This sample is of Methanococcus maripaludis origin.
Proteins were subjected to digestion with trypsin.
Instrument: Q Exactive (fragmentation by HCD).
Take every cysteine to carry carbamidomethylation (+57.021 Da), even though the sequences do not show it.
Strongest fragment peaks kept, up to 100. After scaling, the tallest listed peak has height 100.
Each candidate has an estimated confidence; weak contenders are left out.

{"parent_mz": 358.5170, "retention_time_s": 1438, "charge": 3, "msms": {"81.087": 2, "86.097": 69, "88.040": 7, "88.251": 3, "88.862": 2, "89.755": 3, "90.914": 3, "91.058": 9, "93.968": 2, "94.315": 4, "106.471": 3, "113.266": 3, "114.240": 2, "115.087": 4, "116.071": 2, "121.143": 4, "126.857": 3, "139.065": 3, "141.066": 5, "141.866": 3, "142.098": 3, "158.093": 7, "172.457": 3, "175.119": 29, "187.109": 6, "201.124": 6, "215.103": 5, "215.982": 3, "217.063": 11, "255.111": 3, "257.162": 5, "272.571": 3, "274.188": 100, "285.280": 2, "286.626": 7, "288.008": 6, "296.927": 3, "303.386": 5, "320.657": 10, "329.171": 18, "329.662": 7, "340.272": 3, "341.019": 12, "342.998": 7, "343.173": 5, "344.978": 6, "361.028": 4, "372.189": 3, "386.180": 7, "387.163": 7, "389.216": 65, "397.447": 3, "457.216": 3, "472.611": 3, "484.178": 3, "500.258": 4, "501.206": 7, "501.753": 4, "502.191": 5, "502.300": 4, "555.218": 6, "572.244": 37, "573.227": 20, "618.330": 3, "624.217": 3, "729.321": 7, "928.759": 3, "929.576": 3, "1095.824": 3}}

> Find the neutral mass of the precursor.
First m/z − 1.00728, then × 3: 1072.529 Da.

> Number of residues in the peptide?
Length: 9 residues.

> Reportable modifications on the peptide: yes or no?
The answer is no.

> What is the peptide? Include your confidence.
  ADRNDIDVR | 99%

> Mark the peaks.
y1 +R 175.119, y2 +V 274.188, y3 +D 389.216, y4 +I 502.300, y8²⁺ 501.753, b3 +ADR 343.173, b4 +N 457.216, b5 +D 572.244, b5²⁺ 286.626, y1-NH3 158.093, y2-NH3 257.162, y3-NH3 372.189, b5-NH3 555.218, internal-DV-CO 187.109, internal-DV 215.103, internal-DRN 386.180, internal-DRND 501.206, immonium L/I 86.097, immonium D 88.040